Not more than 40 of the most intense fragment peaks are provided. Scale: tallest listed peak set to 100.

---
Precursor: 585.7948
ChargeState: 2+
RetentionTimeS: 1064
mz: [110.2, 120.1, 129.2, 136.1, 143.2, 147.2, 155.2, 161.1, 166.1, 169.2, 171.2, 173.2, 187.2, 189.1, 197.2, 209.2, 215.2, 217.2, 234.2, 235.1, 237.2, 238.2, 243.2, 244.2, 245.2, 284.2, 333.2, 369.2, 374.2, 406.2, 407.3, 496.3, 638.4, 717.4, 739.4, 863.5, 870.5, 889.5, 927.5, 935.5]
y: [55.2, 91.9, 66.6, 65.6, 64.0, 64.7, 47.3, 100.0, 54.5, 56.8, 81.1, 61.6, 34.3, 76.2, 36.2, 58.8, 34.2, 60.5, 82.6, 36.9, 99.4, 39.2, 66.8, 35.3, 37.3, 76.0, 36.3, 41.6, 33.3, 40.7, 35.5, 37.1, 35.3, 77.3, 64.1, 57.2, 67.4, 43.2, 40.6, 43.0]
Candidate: TSLMNQYVSK, probability 99%
Modified residues: none; Calculated monoisotopic mass: 1169.5751 Da; Share of listed intensity explained: 31%; From protein: Ras-related protein Rab-7a (LOC724873, A0A7M7LKD3); Protein's organism: Apis mellifera
Annotation:
| m/z | ion |
|---|---|
| 129.2 | y1-H2O |
| 136.1 | imm(Y) |
| 147.2 | y1 |
| 161.1 | a2 |
| 171.2 | b2-H2O |
| 189.1 | b2 |
| 234.2 | y2 |
| 284.2 | b3-H2O |
| 333.2 | y3 |
| 496.3 | y4 |

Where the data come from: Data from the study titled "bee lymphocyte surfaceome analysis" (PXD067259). The material is from Apis mellifera. Hemolymph hemocytes pelleted, washed with EDTA-DPBS or EDTA-ABC, cell-surface shaving with trypsin 1 h at 37°C, supernatant further digested 16 h, Omix tip cleanup; nano LC (uPAC column) on Orbitrap Exploris 240, 60 min DDA shotgun. The sample: material: hemocytes; extract: cell-surface tryptic shaving peptides. The protease here was trypsin. Spectra were acquired by HCD fragmentation; the instrument was Orbitrap Exploris 240. The fragment scans are low resolution (about ±0.5 m/z).